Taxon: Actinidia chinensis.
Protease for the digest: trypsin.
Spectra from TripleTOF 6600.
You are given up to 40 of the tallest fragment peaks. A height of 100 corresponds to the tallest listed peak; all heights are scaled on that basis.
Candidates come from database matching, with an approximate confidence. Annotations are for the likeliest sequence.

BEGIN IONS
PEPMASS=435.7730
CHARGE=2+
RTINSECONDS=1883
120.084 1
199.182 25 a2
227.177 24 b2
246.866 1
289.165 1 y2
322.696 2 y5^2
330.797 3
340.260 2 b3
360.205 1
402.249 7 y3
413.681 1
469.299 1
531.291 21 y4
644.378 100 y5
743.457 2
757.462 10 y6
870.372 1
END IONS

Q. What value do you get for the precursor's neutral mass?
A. Using (m/z − 1.00728) × 2, the mass is 869.531 Da.

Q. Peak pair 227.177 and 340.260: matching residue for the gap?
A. Peak-to-peak difference 113.083; matches leucine or isoleucine (L/I), residue mass 113.084.

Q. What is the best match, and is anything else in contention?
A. LLLELNR - very strong, 99%

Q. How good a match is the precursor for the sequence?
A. The expected m/z is 435.7740, making the error -2.3 ppm.